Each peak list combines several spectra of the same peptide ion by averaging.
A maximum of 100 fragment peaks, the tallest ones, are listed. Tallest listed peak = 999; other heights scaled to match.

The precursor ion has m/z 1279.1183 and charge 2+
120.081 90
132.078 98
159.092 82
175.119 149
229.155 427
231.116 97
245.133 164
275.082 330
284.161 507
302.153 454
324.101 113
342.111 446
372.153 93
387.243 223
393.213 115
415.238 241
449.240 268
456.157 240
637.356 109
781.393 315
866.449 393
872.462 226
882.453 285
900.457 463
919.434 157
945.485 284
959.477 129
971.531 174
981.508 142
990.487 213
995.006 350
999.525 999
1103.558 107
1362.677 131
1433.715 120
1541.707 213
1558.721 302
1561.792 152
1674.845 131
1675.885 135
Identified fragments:
y2 +C(+57.02)Y	342.111
y3 +N	456.157
y13	1558.721
b4	449.240
b8	900.457
b9 +V	999.525
b12 +PEH	1362.677
b13 +A	1433.715
b14 +Q	1561.792
b14^2	781.393
b15 +L	1674.845
b16^2 +G	866.449
b17^2 +W	959.477
b18^2 +A	995.006
y2-H2O	324.101
y13-NH3	1541.707
b3-H2O	284.161
b8-H2O	882.453
b9-H2O	981.508
a8	872.462
a9	971.531
NC(+57.02) internal	275.082
F immonium	120.081
W immonium	159.092
Putative peptide: STIFVQSHVPEHAQLGWALNC(+57.02)Y (0.99)
Mods: carbamidomethylation on C21
Elemental formula: C116H169N31O33S
Monoisotopic mass: 2556.2220 Da
Bond coverage: 12 of 21
Protein match: Tryptophan--tRNA ligase (trpS, P00954)
Residues: 77-98
Order not shown by the fragments: S1-F4, V5-H8, P10-H12, C21-Y22

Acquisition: Sampled organism(s): Escherichia coli. Fragmentation used: HCD.